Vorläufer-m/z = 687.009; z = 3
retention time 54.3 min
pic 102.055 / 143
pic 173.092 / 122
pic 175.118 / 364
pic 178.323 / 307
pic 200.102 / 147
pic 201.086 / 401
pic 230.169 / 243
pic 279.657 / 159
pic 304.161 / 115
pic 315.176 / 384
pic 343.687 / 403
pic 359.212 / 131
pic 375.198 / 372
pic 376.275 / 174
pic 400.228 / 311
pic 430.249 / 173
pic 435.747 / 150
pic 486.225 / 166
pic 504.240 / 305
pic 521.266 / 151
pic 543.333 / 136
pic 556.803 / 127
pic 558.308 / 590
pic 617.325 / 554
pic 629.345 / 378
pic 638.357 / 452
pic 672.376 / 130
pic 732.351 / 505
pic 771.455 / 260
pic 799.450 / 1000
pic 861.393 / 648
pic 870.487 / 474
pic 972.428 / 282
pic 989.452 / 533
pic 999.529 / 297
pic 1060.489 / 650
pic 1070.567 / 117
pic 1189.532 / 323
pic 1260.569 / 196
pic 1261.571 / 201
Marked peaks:
175.118: y1
304.161: y2
375.198: y3
504.240: y4
617.325: y5
732.351: y6
861.393: y7
989.452: y8
1060.489: y9
1189.532: y10
1260.569: y11
359.212: b1
430.249: b2
558.308: b3
629.345: b4
799.450: b6
870.487: b7
999.529: b8
1070.567: b9
486.225: y4-H2O
972.428: y8-NH3
771.455: a6
173.092: internal AE-CO
200.102: internal AQ
201.086: internal AE
102.055: immonium E
230.169: whole tag
1261.571: y11 iso1
Rank 1: (tmt)-EAQAGLAEAQEDLEAER (99%)
Molecular formula: C82[13C]4H140N23[15N]O34 | Monoisotopic mass: 2058.0068 Da | Matched intensity: 77% | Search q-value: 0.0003 | Taxon: Mus musculus | Stretches of unproven order: G5-L6

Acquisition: Derived from Mus musculus. Recorded for this sample: strain: C57BL/6J; material: quadriceps muscle; extract: TiO2 phosphopeptide enrichment (acetyl-lysine flow-through); sex: female; mixed groups: young, aged, aged + Corylin, pooled reference. The peptides result from digestion with trypsin. Which instrument? Orbitrap Fusion Lumos.